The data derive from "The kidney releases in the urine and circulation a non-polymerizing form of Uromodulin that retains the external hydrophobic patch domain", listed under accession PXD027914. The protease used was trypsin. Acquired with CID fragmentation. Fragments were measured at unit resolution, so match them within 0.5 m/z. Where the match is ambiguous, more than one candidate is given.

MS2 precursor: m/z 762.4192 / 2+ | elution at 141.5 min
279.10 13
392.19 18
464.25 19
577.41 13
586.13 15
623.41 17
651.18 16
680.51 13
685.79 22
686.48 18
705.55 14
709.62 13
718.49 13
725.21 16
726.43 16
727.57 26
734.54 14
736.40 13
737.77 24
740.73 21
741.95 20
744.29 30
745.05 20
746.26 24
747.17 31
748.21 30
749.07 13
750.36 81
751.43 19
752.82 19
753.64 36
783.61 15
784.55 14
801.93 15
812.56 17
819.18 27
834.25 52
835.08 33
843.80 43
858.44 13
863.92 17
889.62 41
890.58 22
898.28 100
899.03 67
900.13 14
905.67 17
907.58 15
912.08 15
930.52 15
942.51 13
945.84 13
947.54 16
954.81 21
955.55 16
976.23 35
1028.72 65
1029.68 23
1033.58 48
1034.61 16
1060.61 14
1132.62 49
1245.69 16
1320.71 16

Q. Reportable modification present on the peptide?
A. No, there is none to report.

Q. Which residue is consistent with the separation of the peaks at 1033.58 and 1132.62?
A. That is a gap of 99.04, so it matches valine (V) (residue mass 99.07).

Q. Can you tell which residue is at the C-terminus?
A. Residue: lysine (K).

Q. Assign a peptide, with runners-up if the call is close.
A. MFIVDNNILFLGK
Confidence: very high, 99%
Close rivals: nothing close

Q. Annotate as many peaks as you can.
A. 834.25: b7, 1132.62: y10, 1033.58: y9, 753.64: precursor-H2O 2+, 835.08: b7 13C, 464.25: y4, 392.19: b3, 623.41: y11 2+, 1320.71: b11, 1034.61: y9 13C, 1245.69: y11, 947.54: b8, 930.52: b8-NH3, 1060.61: b9, 577.41: y5, 279.10: b2